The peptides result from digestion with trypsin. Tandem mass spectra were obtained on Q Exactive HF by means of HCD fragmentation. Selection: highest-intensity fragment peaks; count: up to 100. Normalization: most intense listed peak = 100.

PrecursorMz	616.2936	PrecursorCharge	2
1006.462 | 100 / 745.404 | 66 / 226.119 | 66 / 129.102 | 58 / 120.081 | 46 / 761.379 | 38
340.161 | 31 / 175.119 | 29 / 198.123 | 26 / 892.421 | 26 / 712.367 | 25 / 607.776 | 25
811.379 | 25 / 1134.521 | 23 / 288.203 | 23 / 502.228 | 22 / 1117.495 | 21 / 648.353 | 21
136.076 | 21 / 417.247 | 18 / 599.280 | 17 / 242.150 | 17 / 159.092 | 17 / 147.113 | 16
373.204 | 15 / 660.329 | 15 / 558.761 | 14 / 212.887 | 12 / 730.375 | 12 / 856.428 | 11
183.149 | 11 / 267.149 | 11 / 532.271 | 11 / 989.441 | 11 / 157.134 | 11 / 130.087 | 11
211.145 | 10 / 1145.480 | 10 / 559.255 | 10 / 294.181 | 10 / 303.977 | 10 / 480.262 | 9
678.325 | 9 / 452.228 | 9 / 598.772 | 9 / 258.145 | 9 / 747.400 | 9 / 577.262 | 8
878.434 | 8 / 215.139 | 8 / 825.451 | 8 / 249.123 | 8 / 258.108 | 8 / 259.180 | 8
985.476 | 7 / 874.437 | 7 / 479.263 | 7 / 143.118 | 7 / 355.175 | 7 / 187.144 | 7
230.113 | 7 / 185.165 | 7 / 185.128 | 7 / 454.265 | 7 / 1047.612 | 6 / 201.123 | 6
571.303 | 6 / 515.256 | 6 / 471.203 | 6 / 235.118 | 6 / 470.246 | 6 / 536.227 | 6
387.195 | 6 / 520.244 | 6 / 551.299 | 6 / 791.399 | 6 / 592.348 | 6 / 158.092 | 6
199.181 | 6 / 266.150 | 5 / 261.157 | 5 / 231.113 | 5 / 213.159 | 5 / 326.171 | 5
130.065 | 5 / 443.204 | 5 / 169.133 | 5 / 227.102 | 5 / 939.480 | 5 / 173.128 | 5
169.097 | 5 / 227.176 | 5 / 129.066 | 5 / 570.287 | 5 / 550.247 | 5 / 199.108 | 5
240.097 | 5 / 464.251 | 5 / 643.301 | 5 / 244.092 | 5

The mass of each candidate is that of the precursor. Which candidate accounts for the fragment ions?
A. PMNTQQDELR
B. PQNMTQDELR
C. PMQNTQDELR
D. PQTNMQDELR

Best fit: B

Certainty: confident
Annotated peaks:
* 1006.46 = y(8)
* 226.12 = b(2)
* 761.38 = y(6)
* 340.16 = b(3)
* 175.12 = y(1)
* 198.12 = a(2)
* 892.42 = y(7)
* 607.78 = precursor-NH3^2+
* 1134.52 = y(9)
* 288.20 = y(2)
* 1117.50 = y(9)-NH3
* 417.25 = y(3)
* 660.33 = y(5)
* 558.76 = y(9)-H2O^2+
* 532.27 = y(4)
* 989.44 = y(8)-NH3
* 559.26 = y(9)-NH3^2+
* 471.20 = b(4)
* 158.09 = y(1)-NH3
* 443.20 = a(4)
* 643.30 = y(5)-NH3